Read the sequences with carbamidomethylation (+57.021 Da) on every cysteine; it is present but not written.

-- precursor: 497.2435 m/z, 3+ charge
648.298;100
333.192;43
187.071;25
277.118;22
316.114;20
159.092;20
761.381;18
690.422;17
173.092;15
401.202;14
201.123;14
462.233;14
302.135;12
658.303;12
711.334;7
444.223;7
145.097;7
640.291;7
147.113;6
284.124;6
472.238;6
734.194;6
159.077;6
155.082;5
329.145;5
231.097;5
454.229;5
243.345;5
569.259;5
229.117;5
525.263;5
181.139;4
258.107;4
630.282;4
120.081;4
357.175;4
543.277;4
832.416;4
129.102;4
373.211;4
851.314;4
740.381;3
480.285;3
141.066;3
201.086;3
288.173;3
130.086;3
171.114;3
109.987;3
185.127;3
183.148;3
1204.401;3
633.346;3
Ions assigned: 147.113 y1 +K, 333.192 y2 +W, 462.233 y3 +E, 648.298 y5 +GE, 761.381 y6 +L, 832.416 y7 +A, 173.092 b2 +AT, 302.135 b3 +E, 401.202 b4 +V, 472.238 b5 +A, 543.277 b6 +A, 658.303 b7 +D, 129.102 y1-H2O, 130.086 y1-NH3, 444.223 y3-H2O, 630.282 y5-H2O, 155.082 b2-H2O, 284.124 b3-H2O, 454.229 b5-H2O, 525.263 b6-H2O, 640.291 b7-H2O, 711.334 b8-H2O, 145.097 a2, 159.077 int AD-CO, 171.114 int VA, 185.127 int AL, 187.071 int AD, 201.123 int EV-CO, 229.117 int EV, 231.097 int TE, 258.107 int AAD, 316.114 int GEE, 329.145 int AADA, 357.175 int VAAD, 159.092 immonium W
Putative peptide: ATEVAADALGEEWK
Confidence: secure, 99%
Elemental formula: C65H100N16O24
Mass error: -0.6 ppm
Share of listed intensity explained: 81%
Bond coverage: 11 of 13
Measured neutral mass: 1488.709 Da

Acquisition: Taxonomy: Homo sapiens. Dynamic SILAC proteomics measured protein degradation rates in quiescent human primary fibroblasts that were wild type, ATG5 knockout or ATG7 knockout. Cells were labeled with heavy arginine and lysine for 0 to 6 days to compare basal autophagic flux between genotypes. Sample conditions: strain: HCA2-hTert; material: primary fibroblasts; genotype: ATG7 knockout; treatment: heavy SILAC labeling (13C6 Arg, 13C6 Lys); time: 6 days of labeling; medium: SILAC MEM with 15% dialyzed FBS; setting: confluent quiescent culture. Precursors were fragmented using HCD.